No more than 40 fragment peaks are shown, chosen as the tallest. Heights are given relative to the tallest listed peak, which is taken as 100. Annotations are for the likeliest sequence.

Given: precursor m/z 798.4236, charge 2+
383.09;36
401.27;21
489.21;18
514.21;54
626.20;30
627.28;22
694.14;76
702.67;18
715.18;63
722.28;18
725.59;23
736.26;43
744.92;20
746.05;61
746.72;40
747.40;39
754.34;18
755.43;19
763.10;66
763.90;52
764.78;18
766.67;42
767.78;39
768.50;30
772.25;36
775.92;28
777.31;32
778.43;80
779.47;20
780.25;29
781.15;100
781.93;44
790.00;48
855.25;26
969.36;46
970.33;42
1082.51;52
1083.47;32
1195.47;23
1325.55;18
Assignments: 489.21 is y(4) | 626.20 is y(5) | 754.34 is y(6) | 855.25 is y(7) | 969.36 is y(8) | 1082.51 is y(9) | 1195.47 is y(10) | 401.27 is b(3) | 514.21 is b(4) | 627.28 is b(5) | 383.09 is b(3)-H2O | 1083.47 is y(9) M+1
Call: [Carbamidomethyl]-LTEIINTQHENVK - 70%; alternatively another sequence or form - 30%
Precursor neutral mass: 1594.833 Da

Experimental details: Experimental condition: material: liver. The enzyme used for digestion was trypsin. Fragmentation: CID. Expect fragment mass errors of up to 0.5 m/z.